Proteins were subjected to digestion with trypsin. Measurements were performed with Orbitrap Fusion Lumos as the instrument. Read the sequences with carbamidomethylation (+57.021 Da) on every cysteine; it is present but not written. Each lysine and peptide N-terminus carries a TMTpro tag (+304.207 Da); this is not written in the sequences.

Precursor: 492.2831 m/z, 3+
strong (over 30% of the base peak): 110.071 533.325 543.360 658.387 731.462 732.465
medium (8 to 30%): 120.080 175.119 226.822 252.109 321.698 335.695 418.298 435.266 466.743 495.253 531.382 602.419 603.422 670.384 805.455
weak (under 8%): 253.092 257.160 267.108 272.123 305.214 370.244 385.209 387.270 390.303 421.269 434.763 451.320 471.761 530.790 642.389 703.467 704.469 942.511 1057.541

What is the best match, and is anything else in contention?
LDHFDGVLVR
Certainty: very high, 99%

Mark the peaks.
110.071 -> Imm-H, 120.080 -> Imm-F, 175.119 -> y_1, 253.092 -> internal DH, 257.160 -> y_2-NH3, 272.123 -> internal DGV, 305.214 -> tag ion, 335.695 -> b_3 2+, 370.244 -> y_3-NH3, 385.209 -> internal DGVL, 387.270 -> y_3, 390.303 -> a_1, 418.298 -> b_1, 466.743 -> b_5 2+, 471.761 -> y_8 2+, 495.253 -> b_6 2+, 533.325 -> b_2, 543.360 -> y_5, 642.389 -> a_3, 658.387 -> y_6, 670.384 -> b_3, 805.455 -> y_7, 942.511 -> y_8, 1057.541 -> y_9

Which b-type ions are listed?
b1, b2, b3, b5 and b6.

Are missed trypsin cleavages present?
Count: 0.